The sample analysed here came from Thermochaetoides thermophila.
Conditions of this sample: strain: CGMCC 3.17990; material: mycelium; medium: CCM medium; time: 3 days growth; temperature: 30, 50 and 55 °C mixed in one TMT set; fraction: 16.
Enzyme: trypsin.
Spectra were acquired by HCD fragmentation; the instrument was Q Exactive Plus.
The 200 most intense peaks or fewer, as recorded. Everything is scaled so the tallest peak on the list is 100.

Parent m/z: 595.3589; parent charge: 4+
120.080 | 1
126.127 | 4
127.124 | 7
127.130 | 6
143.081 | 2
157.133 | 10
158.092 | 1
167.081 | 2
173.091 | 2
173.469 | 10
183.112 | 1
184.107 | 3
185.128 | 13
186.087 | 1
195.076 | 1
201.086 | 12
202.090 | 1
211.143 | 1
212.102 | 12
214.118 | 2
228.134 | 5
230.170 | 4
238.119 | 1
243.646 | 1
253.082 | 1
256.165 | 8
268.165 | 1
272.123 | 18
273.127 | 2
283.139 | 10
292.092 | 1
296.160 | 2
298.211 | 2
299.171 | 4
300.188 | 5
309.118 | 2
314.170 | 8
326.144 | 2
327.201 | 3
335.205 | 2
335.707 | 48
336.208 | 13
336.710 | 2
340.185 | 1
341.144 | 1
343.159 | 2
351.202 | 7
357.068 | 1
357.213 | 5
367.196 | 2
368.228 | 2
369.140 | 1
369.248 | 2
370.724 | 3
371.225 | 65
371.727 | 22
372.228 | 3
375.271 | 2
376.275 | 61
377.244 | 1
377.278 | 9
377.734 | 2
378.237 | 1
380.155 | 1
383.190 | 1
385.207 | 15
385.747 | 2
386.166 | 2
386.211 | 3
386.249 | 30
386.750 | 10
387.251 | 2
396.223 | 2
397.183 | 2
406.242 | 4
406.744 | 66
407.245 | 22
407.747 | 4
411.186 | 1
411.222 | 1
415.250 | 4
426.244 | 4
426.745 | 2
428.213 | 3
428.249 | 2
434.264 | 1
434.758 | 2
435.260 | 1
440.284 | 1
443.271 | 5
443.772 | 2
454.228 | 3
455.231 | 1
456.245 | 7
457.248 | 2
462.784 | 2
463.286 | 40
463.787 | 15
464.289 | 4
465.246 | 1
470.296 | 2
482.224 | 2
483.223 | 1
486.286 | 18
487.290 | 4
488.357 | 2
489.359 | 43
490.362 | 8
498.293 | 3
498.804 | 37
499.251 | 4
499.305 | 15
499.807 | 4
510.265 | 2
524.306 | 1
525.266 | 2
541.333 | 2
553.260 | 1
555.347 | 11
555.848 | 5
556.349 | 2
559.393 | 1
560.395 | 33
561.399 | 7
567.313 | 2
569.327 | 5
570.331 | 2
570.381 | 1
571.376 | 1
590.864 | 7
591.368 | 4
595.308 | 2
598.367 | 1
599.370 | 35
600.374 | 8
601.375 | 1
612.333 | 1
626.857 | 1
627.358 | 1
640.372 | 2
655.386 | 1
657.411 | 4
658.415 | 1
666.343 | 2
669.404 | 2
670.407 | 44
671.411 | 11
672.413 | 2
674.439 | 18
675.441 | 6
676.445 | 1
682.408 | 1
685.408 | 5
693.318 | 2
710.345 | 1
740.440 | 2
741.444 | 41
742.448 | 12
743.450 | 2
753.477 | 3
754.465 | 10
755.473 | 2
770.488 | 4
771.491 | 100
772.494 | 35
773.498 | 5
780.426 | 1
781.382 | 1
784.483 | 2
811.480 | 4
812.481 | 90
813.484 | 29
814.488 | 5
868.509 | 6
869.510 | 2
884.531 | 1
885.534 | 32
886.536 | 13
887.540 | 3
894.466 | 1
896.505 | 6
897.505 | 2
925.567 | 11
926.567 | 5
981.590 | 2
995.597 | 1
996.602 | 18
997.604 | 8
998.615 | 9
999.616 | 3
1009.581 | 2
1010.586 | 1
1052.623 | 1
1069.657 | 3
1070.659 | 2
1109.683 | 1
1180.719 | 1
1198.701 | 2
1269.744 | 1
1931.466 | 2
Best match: [+229.1629]-NAAIAAALAIAEAINPNAIK[+229.1629] (prob. 0.99)
Modified residues: a TMT 6/10/11-plex tag on the N-terminus and a TMT 6/10/11-plex tag on K20
Elemental formula: C101[13C]8H186N26[15N]2O30
Calculated monoisotopic mass: 2377.4099 Da
Mass error: -1.4 ppm
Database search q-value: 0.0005
Species: Chaetomium thermophilum
Measured neutral mass: 2377.406 Da
Stretches of unproven order: N1-A2
Annotation:
771.491: y(5)
812.481: b(7)
376.275: y(1)
670.407: b(5)
489.359: y(2)
741.444: b(6)
599.370: b(4)
772.494: y(5) iso1
560.395: y(3)
885.534: y(6)
386.249: y(5)^2+
813.484: b(7) iso1
674.439: y(4)
486.286: b(3)
272.123: int. AEA
996.602: b(9)
385.207: int. AIAE
185.128: int. AI
886.536: y(6) iso1
201.086: int. AE
742.448: b(6) iso1
212.102: int. NP
671.411: b(5) iso1
925.567: b(8)
386.750: y(5)^2+ iso1
754.465: y(5)-NH3
157.133: int. AI-CO
283.139: int. PNA
998.615: y(7)
377.278: y(1) iso1
600.374: b(4) iso1
490.362: y(2) iso1
256.165: int. AAI
997.604: b(9) iso1
314.170: int. IAE
561.399: y(3) iso1
127.124: reporter
127.130: reporter
868.509: y(6)-NH3
675.441: y(4) iso1
443.271: y(6)^2+
773.498: y(5) iso2
926.567: b(8) iso1
814.488: b(7) iso2
228.134: int. IN
126.127: reporter
299.171: int. AIN
415.250: b(2)
487.290: b(3) iso1
230.170: intact tag
657.411: y(4)-NH3
1069.657: y(8)
999.616: y(7) iso1
887.540: y(6) iso2
386.211: int. AIAE iso1
327.201: int. AAIA
428.213: int. EAIN
184.107: int. NP-CO
755.473: y(5)-NH3 iso1
869.510: y(6)-NH3 iso1
377.734: y(5)-NH3^2+
296.160: int. IAE-H2O
443.772: y(6)^2+ iso1
397.183: int. NPNA
387.251: y(5)^2+ iso2
369.248: int. ALAI
143.081: int. AA
743.450: b(6) iso2
298.211: int. LAI
1198.701: y(9)
273.127: int. AEA iso1
214.118: int. AAA
326.144: int. NPN
173.091: int. AE-CO
434.758: y(6)-NH3^2+
396.223: int. AINP
784.483: a(7)
981.590: y(7)-NH3
672.413: b(5) iso2
1070.659: y(8) iso1
626.857: y(10)-NH3^2+
435.260: y(6)-NH3^2+ iso1
1269.744: y(10)
627.358: y(10)-NH3^2+ iso1
1109.683: b(10)
378.237: y(5)-NH3^2+ iso1
676.445: y(4) iso2
1052.623: y(8)-NH3
1180.719: b(11)
601.375: b(4) iso2
658.415: y(4)-NH3 iso1
571.376: a(4)
186.087: int. NA
158.092: int. NA-CO
202.090: int. AE iso1